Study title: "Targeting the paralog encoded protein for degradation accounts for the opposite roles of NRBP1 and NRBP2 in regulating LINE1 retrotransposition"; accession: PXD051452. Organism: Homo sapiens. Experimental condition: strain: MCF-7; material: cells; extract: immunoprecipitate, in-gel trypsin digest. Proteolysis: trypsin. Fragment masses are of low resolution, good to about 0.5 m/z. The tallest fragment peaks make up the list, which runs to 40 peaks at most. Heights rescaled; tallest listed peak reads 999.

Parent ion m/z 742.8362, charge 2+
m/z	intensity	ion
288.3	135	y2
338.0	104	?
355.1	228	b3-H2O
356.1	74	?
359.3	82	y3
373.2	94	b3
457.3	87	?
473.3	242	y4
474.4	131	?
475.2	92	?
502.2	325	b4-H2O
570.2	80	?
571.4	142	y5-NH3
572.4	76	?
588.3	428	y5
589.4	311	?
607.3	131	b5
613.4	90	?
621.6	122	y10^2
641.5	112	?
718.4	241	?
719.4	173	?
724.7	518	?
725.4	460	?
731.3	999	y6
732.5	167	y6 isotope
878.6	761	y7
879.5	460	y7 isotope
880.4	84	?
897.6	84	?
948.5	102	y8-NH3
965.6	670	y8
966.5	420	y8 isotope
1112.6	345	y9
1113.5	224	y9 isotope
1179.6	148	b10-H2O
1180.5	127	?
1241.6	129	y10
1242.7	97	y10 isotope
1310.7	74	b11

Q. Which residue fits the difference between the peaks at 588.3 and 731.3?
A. Here the gap is 143.0, a match for glutamate (E) with methylation with its residue mass of 143.1.

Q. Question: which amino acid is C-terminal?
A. The residue is arginine (R).

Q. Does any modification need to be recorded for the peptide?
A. Yes. Modification(s): methylation on E7.

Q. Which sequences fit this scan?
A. ENEFSFE[Methyl]DNAIR
P(correct): 0.90